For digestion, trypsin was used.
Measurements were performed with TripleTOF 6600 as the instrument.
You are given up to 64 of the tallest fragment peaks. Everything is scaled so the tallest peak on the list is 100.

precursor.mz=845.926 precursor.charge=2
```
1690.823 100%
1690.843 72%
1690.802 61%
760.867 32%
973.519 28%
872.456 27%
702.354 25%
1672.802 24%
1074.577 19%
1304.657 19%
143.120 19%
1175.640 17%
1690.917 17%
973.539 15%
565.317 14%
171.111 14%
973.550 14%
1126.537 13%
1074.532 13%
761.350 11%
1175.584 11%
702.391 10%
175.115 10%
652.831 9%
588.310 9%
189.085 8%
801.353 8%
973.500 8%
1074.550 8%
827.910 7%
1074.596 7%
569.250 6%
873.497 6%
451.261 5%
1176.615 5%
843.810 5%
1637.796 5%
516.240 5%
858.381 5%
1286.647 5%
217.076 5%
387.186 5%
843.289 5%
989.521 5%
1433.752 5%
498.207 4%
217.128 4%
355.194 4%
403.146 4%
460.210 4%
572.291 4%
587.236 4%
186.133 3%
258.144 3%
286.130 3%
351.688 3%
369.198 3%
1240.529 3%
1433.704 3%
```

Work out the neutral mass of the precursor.
It is 1689.837 Da, since (m/z − 1.00728) × 2 gives that value.

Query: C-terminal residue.
Arginine [R].

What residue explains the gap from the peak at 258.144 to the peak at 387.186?
The gap is 129.042, which matches glutamate (E), residue mass 129.043.

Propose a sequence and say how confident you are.
1. GISEETTTGIHNLYR: 0.99

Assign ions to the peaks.
143.120 [a2], 171.111 [b2], 175.115 [y1], 258.144 [b3], 387.186 [b4], 451.261 [y3], 498.207 [b5-H2O], 516.240 [b5], 565.317 [y4], 588.310 [y10²⁺], 652.831 [y11²⁺], 702.354 [y5], 760.867 [y13²⁺], 801.353 [b8-H2O], 858.381 [b9-H2O], 872.456 [y7], 973.519 [y8], 1074.577 [y9], 1126.537 [b11], 1175.640 [y10], 1286.647 [y11-H2O], 1304.657 [y11], 1433.704 [y12], 1690.843 [precursor]

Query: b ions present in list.
b2, b3, b4, b5 and b11.

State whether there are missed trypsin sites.
No missed sites.

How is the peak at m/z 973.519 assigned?
mz=973.519; ion=y8; description=the last 8 residues (TGIHNLYR), charge 1+

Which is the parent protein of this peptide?
S-adenosyl-L-homocysteine hydrolase NAD binding domain-containing protein (T265_12257, A0A074ZTA3), residues 125 to 139.